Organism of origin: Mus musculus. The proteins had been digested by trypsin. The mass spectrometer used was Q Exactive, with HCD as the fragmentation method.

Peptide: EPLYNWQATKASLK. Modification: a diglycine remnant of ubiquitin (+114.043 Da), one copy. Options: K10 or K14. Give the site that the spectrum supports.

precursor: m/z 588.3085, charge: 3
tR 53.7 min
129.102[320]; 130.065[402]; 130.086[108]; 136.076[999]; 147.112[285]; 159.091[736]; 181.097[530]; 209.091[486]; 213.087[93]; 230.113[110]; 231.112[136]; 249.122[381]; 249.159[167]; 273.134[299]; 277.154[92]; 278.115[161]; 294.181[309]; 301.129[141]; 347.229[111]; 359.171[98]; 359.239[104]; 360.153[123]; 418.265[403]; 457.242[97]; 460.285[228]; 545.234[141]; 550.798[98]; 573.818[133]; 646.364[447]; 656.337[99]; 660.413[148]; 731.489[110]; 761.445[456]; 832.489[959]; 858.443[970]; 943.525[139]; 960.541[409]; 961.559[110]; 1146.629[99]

Site = K10; peptide = EPLYNWQATK[+114.0429]ASLK. The fragment evidence, y1 at 147.112, y3 at 347.229 and y4 at 418.265, agrees with K10 but not with K14.

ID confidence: 99%
Peak labels: 136.076 -> immonium Y; 832.489 -> y7; 159.091 -> immonium W; 209.091 -> b2-H2O; 761.445 -> y6; 960.541 -> y8; 418.265 -> y4; 129.102 -> y1-H2O; 273.134 -> internal NW-CO; 147.112 -> y1; 249.159 -> internal LY-CO; 278.115 -> internal YN; 660.413 -> y5; 301.129 -> internal NW; 943.525 -> y8-NH3; 573.818 -> y9²⁺; 347.229 -> y3; 130.086 -> y1-NH3; 1146.629 -> y9; 277.154 -> internal LY